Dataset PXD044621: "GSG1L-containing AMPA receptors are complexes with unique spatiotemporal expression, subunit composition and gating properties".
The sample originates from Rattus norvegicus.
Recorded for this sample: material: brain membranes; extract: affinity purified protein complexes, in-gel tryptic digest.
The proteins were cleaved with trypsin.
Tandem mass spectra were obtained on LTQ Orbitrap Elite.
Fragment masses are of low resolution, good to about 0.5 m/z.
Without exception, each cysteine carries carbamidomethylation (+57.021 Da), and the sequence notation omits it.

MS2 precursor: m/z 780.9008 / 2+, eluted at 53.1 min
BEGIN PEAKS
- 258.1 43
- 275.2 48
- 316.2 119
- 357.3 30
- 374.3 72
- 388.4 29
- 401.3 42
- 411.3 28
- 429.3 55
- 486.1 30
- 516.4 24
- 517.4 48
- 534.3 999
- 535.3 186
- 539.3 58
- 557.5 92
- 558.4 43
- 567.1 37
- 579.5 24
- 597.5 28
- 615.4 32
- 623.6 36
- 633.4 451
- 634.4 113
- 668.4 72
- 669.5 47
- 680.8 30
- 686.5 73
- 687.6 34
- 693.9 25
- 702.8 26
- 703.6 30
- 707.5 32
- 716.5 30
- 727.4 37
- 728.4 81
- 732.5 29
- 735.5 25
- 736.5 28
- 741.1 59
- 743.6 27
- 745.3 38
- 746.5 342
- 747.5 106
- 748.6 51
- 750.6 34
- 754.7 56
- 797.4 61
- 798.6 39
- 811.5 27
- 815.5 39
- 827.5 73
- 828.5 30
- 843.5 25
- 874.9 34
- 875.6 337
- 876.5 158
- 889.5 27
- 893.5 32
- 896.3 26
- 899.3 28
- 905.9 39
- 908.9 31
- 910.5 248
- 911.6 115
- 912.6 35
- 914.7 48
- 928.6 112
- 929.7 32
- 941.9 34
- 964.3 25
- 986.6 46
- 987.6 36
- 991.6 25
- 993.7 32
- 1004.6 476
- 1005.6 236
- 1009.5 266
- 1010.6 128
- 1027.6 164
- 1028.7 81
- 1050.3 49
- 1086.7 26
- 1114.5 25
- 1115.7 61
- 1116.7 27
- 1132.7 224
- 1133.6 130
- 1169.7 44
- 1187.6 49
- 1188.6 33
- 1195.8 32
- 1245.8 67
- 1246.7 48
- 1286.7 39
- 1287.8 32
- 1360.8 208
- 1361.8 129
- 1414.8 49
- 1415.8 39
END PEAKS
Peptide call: TVDLQEELVCVQK
Probability: 99%
Calculated monoisotopic mass: 1559.7865 Da
Mass error: +0.3 ppm
Explained intensity: 78%
Species: Rattus norvegicus
Residues whose order the peaks leave open: T1-V2
Peak annotations: 534.3 -> y4, 1004.6 -> y8, 633.4 -> y5, 746.5 -> y6, 875.6 -> y7, 1009.5 -> b9-H2O, 910.5 -> b8-H2O, 1005.6 -> y8 isotope, 1132.7 -> y9, 1360.8 -> y11, 535.3 -> y4 isotope, 1027.6 -> b9, 876.5 -> y7 isotope, 1133.6 -> y9 isotope, 1361.8 -> y11 isotope, 316.2 -> b3, 911.6 -> b8-H2O isotope, 634.4 -> y5 isotope, 928.6 -> b8, 747.5 -> y6 isotope, 557.5 -> b5, 1028.7 -> b9 isotope, 686.5 -> b6, 374.3 -> y3, 668.4 -> b6-H2O, 1245.8 -> y10, 797.4 -> b7-H2O, 1115.7 -> y9-NH3, 539.3 -> b5-H2O, 429.3 -> b4, 1414.8 -> b12, 1187.6 -> b10, 1246.7 -> y10 isotope, 275.2 -> y2, 517.4 -> y4-NH3, 986.6 -> y8-H2O, 1169.7 -> b10-H2O, 558.4 -> b5 isotope, 401.3 -> a4, 1286.7 -> b11, 1415.8 -> b12 isotope, 815.5 -> b7, 687.6 -> b6 isotope, 1188.6 -> b10 isotope, 929.7 -> b8 isotope, 1287.8 -> b11 isotope, 615.4 -> y5-H2O, 357.3 -> y3-NH3, 411.3 -> b4-H2O, 1116.7 -> y9-NH3 isotope, 516.4 -> y4-H2O